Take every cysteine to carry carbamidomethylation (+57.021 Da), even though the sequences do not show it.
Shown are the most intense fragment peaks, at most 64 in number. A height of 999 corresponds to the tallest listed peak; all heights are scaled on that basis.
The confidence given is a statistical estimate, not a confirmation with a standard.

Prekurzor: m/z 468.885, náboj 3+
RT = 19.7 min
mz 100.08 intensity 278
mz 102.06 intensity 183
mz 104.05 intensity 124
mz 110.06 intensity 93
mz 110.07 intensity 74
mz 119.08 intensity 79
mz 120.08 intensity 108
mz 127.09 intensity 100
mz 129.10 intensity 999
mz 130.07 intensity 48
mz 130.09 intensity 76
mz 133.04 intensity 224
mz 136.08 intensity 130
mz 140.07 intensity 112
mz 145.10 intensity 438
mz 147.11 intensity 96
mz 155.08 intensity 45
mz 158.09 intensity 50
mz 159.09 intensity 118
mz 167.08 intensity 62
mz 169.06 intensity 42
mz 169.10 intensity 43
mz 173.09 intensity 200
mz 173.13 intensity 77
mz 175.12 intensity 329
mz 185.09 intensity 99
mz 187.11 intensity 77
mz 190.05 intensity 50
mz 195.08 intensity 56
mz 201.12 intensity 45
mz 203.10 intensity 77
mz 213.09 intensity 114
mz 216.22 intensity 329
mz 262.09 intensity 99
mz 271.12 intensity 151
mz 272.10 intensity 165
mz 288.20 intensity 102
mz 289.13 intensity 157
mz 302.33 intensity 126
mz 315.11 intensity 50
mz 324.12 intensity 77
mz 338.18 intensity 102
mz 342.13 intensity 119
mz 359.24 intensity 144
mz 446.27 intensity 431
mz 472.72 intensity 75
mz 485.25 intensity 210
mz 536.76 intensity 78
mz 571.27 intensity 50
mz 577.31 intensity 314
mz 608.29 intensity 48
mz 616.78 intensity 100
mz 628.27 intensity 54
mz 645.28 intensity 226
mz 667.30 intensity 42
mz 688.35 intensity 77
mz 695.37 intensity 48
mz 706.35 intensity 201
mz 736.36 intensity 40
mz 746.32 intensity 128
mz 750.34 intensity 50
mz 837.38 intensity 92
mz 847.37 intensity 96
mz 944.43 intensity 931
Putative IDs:
  ATCKPTTCFYR: confident
Elemental formula: C60H93N17O18S2 | Monoisotopic mass: 1403.6326 Da | Explained intensity: 39% | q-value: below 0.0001 | Taxon: Giardia duodenalis | Precursor neutral mass: 1403.633 Da
Fragment annotation: immonium F 120.08; immonium C(cam) 133.04; immonium Y 136.08; a(2) 145.10; b(2)-H2O 155.08; y(1)-NH3 158.09; b(2) 173.09; y(1) 175.12; b(5)-NH3++ 271.12; b(3)-H2O 315.11; y(2) 338.18; y(7)++ 472.72; y(3) 485.25; y(8)++ 536.76; y(9)++ 616.78; y(4) 645.28; y(10)++ 667.30; y(5) 746.32; y(6) 847.37; y(7) 944.43
Further peaks fit a co-eluting peptide: ETEMSALR (2+, m/z 468.72): y(2) 288.20; y(3) 359.24; y(4) 446.27; y(5) 577.31; y(6) 706.35

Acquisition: Sample: Giardia duodenalis assemblage B. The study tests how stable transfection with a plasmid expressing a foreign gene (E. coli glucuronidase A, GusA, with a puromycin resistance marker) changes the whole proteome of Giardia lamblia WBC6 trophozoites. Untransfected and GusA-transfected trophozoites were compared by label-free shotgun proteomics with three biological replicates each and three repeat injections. The sample: strain: WBC6; material: trophozoites; genotype: wild type (untransfected); medium: modified TYI-S-33. Peptides were generated by digestion with trypsin. Setup: Q Exactive HF, HCD.